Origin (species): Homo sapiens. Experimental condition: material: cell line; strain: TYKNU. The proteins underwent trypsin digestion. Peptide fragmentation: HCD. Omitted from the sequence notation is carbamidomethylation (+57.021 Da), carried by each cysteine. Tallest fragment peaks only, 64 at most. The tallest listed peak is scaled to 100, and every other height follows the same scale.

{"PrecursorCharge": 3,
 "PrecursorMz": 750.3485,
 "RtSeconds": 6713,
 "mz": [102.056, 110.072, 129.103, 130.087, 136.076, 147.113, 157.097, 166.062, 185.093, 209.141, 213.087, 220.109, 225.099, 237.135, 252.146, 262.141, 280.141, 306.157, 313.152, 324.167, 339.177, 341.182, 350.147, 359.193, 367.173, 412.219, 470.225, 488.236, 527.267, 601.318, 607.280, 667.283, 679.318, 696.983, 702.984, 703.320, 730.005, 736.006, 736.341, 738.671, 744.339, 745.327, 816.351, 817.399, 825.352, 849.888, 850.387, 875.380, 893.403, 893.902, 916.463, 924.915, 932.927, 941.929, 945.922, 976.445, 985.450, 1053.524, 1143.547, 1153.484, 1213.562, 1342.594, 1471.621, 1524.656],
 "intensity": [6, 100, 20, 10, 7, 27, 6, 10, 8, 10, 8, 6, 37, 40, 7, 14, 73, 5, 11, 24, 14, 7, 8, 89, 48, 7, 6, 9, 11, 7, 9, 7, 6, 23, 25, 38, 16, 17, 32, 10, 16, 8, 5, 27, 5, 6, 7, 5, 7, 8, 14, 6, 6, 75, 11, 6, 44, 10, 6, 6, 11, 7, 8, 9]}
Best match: [Carbamyl]-VHSPSGAVEECHVSELEPDK [confident, 99%]
Molecular formula: C93H145N27O36S | Precursor error: +7.6 ppm | Intensity explained: 83% | Backbone bonds with an ion: 16 of 19 | Protein: Filamin-B (FLNB, O75369) | Protein positions: 2323-2342 | Precursor neutral mass: 2248.024 Da
What each peak is:
mz,ion
102.06,Imm-E
110.07,Imm-H
129.10,y1-H2O
130.09,y1-NH3
147.11,y1
157.10,int(SP-CO)
185.09,int(SP)
209.14,int(HV-CO)
213.09,int(PD)
225.10,int(HS)
237.14,int(HV)
252.15,a2
262.14,y2
280.14,b2
306.16,int(HVS-H2O)
313.15,int(PSGA)
324.17,int(HVS)
339.18,a3
341.18,y3-H2O
359.19,y3
367.17,b3
412.22,int(PSGAV)
470.23,y4-H2O
488.24,y4
527.27,y9(2+)
601.32,y5
607.28,y10(2+)
667.28,b12(2+)
679.32,b7
702.98,y19(3+)
703.32,y19(3+) M+1
744.34,prec-H2O(3+)
817.40,y7
849.89,y15(2+)
850.39,y15(2+) M+1
893.40,y16(2+)
893.90,y16(2+) M+1
916.46,y8
932.93,y17-H2O(2+)
941.93,y17(2+)
945.92,b17(2+)
976.45,y18-H2O(2+)
985.45,y18(2+)
1053.52,y9
1213.56,y10
1342.59,y11